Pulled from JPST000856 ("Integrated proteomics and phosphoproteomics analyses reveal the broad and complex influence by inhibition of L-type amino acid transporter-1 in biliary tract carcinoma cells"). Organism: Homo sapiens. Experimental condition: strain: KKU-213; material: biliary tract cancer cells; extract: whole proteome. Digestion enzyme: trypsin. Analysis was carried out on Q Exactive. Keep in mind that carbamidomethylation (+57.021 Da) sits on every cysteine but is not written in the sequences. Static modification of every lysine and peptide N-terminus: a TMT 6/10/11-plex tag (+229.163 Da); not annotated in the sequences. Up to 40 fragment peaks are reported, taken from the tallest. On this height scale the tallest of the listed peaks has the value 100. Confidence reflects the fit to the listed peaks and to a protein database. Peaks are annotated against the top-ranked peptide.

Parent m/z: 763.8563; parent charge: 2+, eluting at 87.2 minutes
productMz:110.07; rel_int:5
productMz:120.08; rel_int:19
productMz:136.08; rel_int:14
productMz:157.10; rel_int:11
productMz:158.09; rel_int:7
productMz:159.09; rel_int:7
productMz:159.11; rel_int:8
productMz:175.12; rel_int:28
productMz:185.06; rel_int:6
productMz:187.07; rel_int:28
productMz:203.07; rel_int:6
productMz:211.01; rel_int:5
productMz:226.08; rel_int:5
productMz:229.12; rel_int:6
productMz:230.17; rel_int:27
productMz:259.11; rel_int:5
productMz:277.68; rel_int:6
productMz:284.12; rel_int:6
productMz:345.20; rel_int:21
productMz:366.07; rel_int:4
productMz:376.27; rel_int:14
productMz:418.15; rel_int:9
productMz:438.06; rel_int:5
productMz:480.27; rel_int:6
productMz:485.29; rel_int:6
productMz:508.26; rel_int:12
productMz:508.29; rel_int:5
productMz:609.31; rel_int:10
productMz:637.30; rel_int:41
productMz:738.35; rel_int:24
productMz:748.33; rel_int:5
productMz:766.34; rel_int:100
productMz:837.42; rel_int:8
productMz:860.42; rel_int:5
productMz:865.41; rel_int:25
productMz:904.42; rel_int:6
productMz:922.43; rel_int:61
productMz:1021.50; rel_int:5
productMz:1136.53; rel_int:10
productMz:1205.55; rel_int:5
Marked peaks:
  345.20 b1 +D
  508.26 b2 +Y
  637.30 b3 +E
  766.34 b4 +E
  865.41 b5 +V
  922.43 b6 +G
  1021.50 b7 +V
  1136.53 b8 +D
  187.07 y2-H2O
  748.33 b4-H2O
  904.42 b6-H2O
  1205.55 b9-H2O
  480.27 a2
  609.31 a3
  738.35 a4
  837.42 a5
  157.10 VG internal
  185.06 DS-H2O internal
  203.07 DS internal
  229.12 EV internal
  136.08 imm Y
  230.17 cleaved tag
Top hit: DYEEVGVDSVEG [very high]
Molecular formula: C62[13C]4H100N13[15N]O27
Precursor mass error: -0.4 ppm
Matched intensity: 74%
Backbone bonds with an ion: 8 of 11
Cleavage: one end was not made by the enzyme
Order not shown by the fragments: S9-G12